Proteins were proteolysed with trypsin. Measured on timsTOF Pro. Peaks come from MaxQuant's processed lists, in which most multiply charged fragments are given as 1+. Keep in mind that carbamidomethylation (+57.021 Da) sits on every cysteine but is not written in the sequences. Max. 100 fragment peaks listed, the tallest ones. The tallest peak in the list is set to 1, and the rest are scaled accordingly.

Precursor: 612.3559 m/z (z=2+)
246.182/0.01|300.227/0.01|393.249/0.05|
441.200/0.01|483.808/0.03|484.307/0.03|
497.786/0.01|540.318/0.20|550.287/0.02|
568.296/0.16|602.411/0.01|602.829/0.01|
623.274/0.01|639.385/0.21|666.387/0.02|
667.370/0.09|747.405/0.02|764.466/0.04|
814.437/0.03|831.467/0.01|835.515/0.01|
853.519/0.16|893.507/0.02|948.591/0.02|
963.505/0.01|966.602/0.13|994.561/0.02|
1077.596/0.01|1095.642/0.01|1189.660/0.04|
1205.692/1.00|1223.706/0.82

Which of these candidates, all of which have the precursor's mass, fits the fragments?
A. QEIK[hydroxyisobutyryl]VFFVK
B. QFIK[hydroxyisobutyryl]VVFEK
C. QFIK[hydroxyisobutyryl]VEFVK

A.

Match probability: 90%
Fragment assignments: 246.18 y2 | 393.25 y3 | 483.81 y7 2+ | 484.31 y7 2+ M+1 | 540.32 y4 | 568.30 b4-NH3 | 639.39 y5 | 666.39 b5-H2O | 667.37 b5-NH3 | 814.44 b6-NH3 | 831.47 b6 | 853.52 y6 | 966.60 y7 | 1077.60 b8 | 1095.64 y8 | 1223.71 precursor